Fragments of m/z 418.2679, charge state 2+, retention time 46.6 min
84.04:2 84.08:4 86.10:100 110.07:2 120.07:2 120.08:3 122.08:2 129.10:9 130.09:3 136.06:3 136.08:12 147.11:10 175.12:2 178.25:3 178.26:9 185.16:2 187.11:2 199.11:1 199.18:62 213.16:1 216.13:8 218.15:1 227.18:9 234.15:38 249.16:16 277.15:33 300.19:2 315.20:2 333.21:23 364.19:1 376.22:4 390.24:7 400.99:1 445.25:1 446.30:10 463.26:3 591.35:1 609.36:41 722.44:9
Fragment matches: {"y1 +K": 147.11, "y2 +S": 234.15, "y4 +VI": 446.30, "y5 +Y": 609.36, "y6 +L": 722.44, "b2 +IL": 227.18, "b3 +Y": 390.24, "y1-H2O": 129.10, "y1-NH3": 130.09, "y2-H2O": 216.13, "y5-H2O": 591.35, "a2": 199.18, "internal VI-CO": 185.16, "internal VI": 213.16, "internal LY-CO": 249.16, "internal LY": 277.15, "internal VIS": 300.19, "internal LYV": 376.22, "internal YVIS": 463.26, "immonium K-NH3": 84.08, "immonium L/I": 86.10, "immonium Y": 136.08}
Candidate: ILYVISK
Estimated confidence: 0.80
Not ruled out: ILYIVSK 0.15
These differ by one swap of neighbours.
Observed mass: 834.521 Da

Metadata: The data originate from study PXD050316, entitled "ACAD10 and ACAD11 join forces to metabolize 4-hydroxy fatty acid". The specimen is from Homo sapiens. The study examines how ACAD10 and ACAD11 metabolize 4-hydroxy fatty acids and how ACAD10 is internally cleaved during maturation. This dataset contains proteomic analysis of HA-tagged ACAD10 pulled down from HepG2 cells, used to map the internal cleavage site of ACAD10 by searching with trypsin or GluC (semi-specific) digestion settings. Conditions of this sample: material: cell lysate affinity pull-down; extract: anti-HA pull-down. Protease: trypsin. Spectra were acquired by HCD fragmentation; the instrument was Orbitrap Fusion Lumos.